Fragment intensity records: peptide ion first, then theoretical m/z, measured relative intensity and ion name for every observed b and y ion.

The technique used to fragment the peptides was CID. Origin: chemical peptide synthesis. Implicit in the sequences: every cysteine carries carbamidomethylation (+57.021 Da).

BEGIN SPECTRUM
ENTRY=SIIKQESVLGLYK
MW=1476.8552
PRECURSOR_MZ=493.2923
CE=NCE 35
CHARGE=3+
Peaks
147.113 = 0.01 = y1
201.123 = 0.08 = b2
212.134 = 0.01 = y3++
285.684 = 0.01 = b5++
297.186 = 0.05 = y5++
310.176 = 0.01 = y2
314.207 = 0.01 = b3
346.721 = 0.01 = y6++
350.205 = 0.01 = b6++
390.237 = 0.01 = y7++
393.721 = 0.04 = b7++
423.260 = 0.02 = y3
442.302 = 0.01 = b4
443.256 = 0.03 = b8++
454.758 = 0.01 = y8++
480.282 = 0.18 = y4
499.798 = 0.02 = b9++
518.787 = 0.01 = y9++
528.308 = 0.01 = b10++
570.361 = 0.01 = b5
582.835 = 0.05 = y10++
584.850 = 0.01 = b11++
593.366 = 0.16 = y5
639.377 = 1.00 = y11++
666.382 = 0.01 = b12++
692.434 = 0.04 = y6
695.919 = 0.01 = y12++
699.404 = 0.01 = b6
779.466 = 0.01 = y7
786.436 = 0.03 = b7
885.504 = 0.06 = b8
908.509 = 0.01 = y8
998.588 = 0.01 = b9
1036.567 = 0.01 = y9
1055.609 = 0.01 = b10
1168.694 = 0.01 = b11
END SPECTRUM

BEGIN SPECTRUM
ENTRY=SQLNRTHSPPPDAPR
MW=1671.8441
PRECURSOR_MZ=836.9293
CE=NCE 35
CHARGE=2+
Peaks
272.172 = 0.01 = y2
329.182 = 0.01 = b3
343.209 = 0.65 = y3
375.201 = 0.01 = y7++
419.220 = 0.01 = b7++
458.236 = 0.01 = y4
487.246 = 0.01 = y9++
511.262 = 0.01 = b9++
555.289 = 0.01 = y5
559.789 = 0.01 = b10++
599.326 = 0.04 = b5
608.315 = 0.01 = b11++
615.821 = 0.01 = y11++
652.341 = 0.02 = y6
665.829 = 0.01 = b12++
700.374 = 0.02 = b6
701.347 = 0.02 = b13++
729.384 = 0.01 = y13++
749.394 = 0.22 = y7
793.413 = 0.04 = y14++
924.465 = 0.13 = b8
973.485 = 0.03 = y9
1021.517 = 0.01 = b9
1074.533 = 0.04 = y10
1118.570 = 0.01 = b10
1215.623 = 0.01 = b11
1230.634 = 0.01 = y11
1330.650 = 1.00 = b12
1401.687 = 0.03 = b13
1457.761 = 0.01 = y13
1498.740 = 0.01 = b14
END SPECTRUM

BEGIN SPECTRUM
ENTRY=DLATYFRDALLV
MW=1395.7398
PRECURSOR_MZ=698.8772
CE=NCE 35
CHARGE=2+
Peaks
229.118 = 0.04 = b2
231.170 = 0.06 = y2
300.155 = 0.02 = b3
344.254 = 0.07 = y3
401.203 = 0.03 = b4
415.292 = 0.01 = y4
417.248 = 0.01 = y7++
434.222 = 0.01 = b7++
491.735 = 0.01 = b8++
527.254 = 0.02 = b9++
530.318 = 0.04 = y5
549.303 = 0.02 = y9++
564.266 = 0.07 = b5
583.796 = 0.20 = b10++
584.822 = 0.11 = y10++
640.338 = 1.00 = b11++
686.420 = 0.06 = y6
711.335 = 0.02 = b6
833.488 = 0.13 = y7
867.436 = 0.07 = b7
982.463 = 0.01 = b8
996.551 = 0.08 = y8
1053.500 = 0.17 = b9
1097.599 = 0.08 = y9
1166.584 = 0.27 = b10
1168.636 = 0.03 = y10
1279.668 = 0.02 = b11
1281.720 = 0.01 = y11
END SPECTRUM

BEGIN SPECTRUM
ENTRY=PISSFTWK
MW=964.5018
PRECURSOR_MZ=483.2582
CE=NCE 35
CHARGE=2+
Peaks
147.113 = 0.01 = y1
211.144 = 0.15 = b2
298.176 = 0.03 = b3
333.192 = 0.02 = y2
385.208 = 0.01 = b4
434.240 = 0.02 = y3
532.277 = 0.01 = b5
581.308 = 0.02 = y4
633.324 = 0.01 = b6
668.340 = 0.05 = y5
755.372 = 1.00 = y6
819.404 = 0.01 = b7
868.456 = 0.08 = y7
END SPECTRUM

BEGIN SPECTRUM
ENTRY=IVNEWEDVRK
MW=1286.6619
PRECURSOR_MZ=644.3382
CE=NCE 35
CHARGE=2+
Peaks
213.160 = 0.09 = b2
303.214 = 0.12 = y2
327.203 = 0.09 = b3
402.282 = 0.63 = y3
416.719 = 0.06 = y6++
456.245 = 0.20 = b4
481.241 = 0.05 = y7++
517.309 = 0.29 = y4
538.262 = 1.00 = y8++
571.285 = 0.09 = b9++
587.796 = 0.47 = y9++
771.367 = 0.08 = b6
832.431 = 0.74 = y6
886.394 = 0.18 = b7
961.474 = 0.25 = y7
985.463 = 0.06 = b8
1075.517 = 0.66 = y8
1141.564 = 0.13 = b9
1174.585 = 0.02 = y9
END SPECTRUM

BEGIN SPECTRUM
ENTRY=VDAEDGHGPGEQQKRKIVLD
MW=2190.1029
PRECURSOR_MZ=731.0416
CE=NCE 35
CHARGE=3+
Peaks
215.103 = 0.03 = b2
247.129 = 0.05 = y2
286.140 = 0.05 = b3
294.192 = 0.01 = y5++
346.197 = 0.01 = y3
362.648 = 0.01 = b7++
372.242 = 0.01 = y6++
391.159 = 0.01 = b8++
415.182 = 0.04 = b4
436.290 = 0.01 = y7++
459.281 = 0.03 = y4
468.196 = 0.01 = b10++
500.319 = 0.02 = y8++
530.209 = 0.14 = b5
532.718 = 0.02 = b11++
564.348 = 0.11 = y9++
587.231 = 0.10 = b6
587.376 = 0.10 = y5
628.870 = 0.06 = y10++
657.380 = 0.03 = y11++
705.907 = 0.44 = y12++
724.290 = 0.09 = b7
734.418 = 0.12 = y13++
743.477 = 0.05 = y6
781.311 = 0.11 = b8
802.874 = 0.37 = b15++
802.947 = 0.37 = y14++
831.458 = 1.00 = y15++
866.922 = 0.10 = b16++
871.572 = 0.04 = y7
878.364 = 0.02 = b9
888.971 = 0.64 = y16++
923.464 = 0.26 = b17++
935.385 = 0.04 = b10
953.492 = 0.25 = y17++
972.998 = 0.41 = b18++
989.011 = 0.53 = y18++
999.631 = 0.01 = y8
1029.540 = 0.03 = b19++
1046.525 = 0.16 = y19++
1064.428 = 0.09 = b11
1127.690 = 0.02 = y9
1192.487 = 0.01 = b12
1256.732 = 0.01 = y10
1313.754 = 0.01 = y11
1320.545 = 0.01 = b13
1410.806 = 0.01 = y12
1448.640 = 0.01 = b14
1467.828 = 0.01 = y13
END SPECTRUM

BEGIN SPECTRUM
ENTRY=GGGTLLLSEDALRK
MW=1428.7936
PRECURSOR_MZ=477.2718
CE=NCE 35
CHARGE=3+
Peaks
147.113 = 0.01 = y1
152.111 = 0.01 = y2++
172.072 = 0.02 = b3
244.171 = 0.04 = y4++
273.119 = 0.08 = b4
301.685 = 0.05 = y5++
303.214 = 0.01 = y2
366.206 = 0.02 = y6++
386.203 = 0.10 = b5
409.722 = 0.13 = y7++
416.298 = 0.02 = y3
466.264 = 0.41 = y8++
487.335 = 0.02 = y4
499.287 = 0.03 = b6
522.806 = 1.00 = y9++
579.348 = 0.60 = y10++
602.362 = 0.02 = y5
612.372 = 0.02 = b7
629.872 = 0.16 = y11++
642.351 = 0.02 = b13++
658.383 = 0.95 = y12++
686.893 = 0.02 = y13++
699.404 = 0.01 = b8
731.405 = 0.01 = y6
818.437 = 0.01 = y7
828.446 = 0.01 = b9
931.521 = 0.01 = y8
943.473 = 0.01 = b10
1014.510 = 0.01 = b11
1044.605 = 0.01 = y9
END SPECTRUM

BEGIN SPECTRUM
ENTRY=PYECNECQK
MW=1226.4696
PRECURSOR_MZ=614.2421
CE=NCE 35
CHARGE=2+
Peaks
261.123 = 0.48 = b2
275.171 = 0.11 = y2
390.166 = 0.22 = b3
435.202 = 0.31 = y3
484.184 = 0.12 = y7++
550.197 = 0.46 = b4
564.245 = 0.53 = y4
565.716 = 0.75 = y8++
664.240 = 0.06 = b5
678.288 = 0.21 = y5
793.282 = 0.08 = b6
838.318 = 0.53 = y6
953.313 = 0.01 = b7
967.361 = 1.00 = y7
1081.371 = 0.19 = b8
1130.424 = 0.22 = y8
END SPECTRUM

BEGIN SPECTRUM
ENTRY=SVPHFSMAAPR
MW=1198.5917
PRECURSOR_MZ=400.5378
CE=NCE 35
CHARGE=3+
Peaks
172.108 = 0.01 = y3++
175.119 = 0.01 = y1
187.108 = 0.16 = b2
207.627 = 0.01 = y4++
211.113 = 0.01 = b4++
272.172 = 0.01 = y2
273.147 = 0.01 = y5++
284.160 = 0.01 = b3
316.663 = 0.01 = y6++
328.164 = 0.01 = b6++
343.209 = 0.02 = y3
390.197 = 0.01 = y7++
393.684 = 0.01 = b7++
414.246 = 0.04 = y4
421.219 = 0.01 = b4
429.202 = 0.02 = b8++
458.727 = 0.01 = y8++
464.721 = 0.01 = b9++
507.253 = 1.00 = y9++
513.247 = 0.01 = b10++
545.286 = 0.01 = y5
632.318 = 0.01 = y6
655.320 = 0.01 = b6
779.387 = 0.01 = y7
786.360 = 0.01 = b7
857.397 = 0.01 = b8
END SPECTRUM

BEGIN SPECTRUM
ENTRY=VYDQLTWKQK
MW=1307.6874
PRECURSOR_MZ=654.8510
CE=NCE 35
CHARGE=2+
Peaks
263.139 = 0.20 = b2
275.171 = 0.15 = y2
345.700 = 0.02 = y5++
378.166 = 0.26 = b3
402.242 = 0.01 = y6++
403.266 = 0.23 = y3
466.272 = 0.35 = y7++
506.225 = 0.12 = b4
517.769 = 0.01 = b8++
523.785 = 0.82 = y8++
581.798 = 0.04 = b9++
589.346 = 0.63 = y4
605.317 = 1.00 = y9++
619.309 = 0.25 = b5
690.393 = 1.00 = y5
720.356 = 0.09 = b6
803.477 = 0.52 = y6
906.436 = 0.13 = b7
931.536 = 0.42 = y7
1034.531 = 0.13 = b8
1046.563 = 0.82 = y8
1162.589 = 0.31 = b9
1209.626 = 0.04 = y9
END SPECTRUM